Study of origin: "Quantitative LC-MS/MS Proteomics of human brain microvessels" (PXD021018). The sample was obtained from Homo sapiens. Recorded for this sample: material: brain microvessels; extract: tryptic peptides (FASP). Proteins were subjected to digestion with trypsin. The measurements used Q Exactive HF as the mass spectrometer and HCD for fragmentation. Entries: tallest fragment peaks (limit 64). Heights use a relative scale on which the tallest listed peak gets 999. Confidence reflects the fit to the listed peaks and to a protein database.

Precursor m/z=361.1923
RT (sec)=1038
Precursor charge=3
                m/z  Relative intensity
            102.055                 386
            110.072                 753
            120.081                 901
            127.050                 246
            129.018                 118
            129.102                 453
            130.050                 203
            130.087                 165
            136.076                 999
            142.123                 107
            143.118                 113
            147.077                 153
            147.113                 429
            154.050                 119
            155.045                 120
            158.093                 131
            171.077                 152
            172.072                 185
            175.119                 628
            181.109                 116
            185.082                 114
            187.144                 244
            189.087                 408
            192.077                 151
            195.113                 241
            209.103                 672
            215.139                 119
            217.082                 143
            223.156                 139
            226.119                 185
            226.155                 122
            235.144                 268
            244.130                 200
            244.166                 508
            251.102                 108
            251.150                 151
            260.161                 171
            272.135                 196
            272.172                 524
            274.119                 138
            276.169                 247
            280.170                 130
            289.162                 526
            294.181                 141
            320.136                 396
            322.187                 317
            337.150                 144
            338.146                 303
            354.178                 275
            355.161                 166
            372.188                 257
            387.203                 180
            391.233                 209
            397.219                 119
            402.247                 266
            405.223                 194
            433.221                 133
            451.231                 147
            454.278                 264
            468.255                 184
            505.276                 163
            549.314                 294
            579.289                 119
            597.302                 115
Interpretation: KDQLEAHIQ
How sure: confident
Modified residues: none
Formula: C46H76N14O16
Mass error: -1.2 ppm
Share of listed intensity explained: 21%
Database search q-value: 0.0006
Precursor neutral mass: 1080.555 Da
Cleavage: one end was not made by the enzyme
Fragment annotation: 110.072: H immonium; 102.055: E immonium; 354.178: b3-H2O; 372.188: b3; 130.050: y1-NH3; 244.130: b2; 226.119: b2-H2O; 468.255: y4; 260.161: y2; 355.161: b3-NH3; 147.077: y1; 451.231: y4-NH3; 397.219: y3; 579.289: y5-H2O; 597.302: y5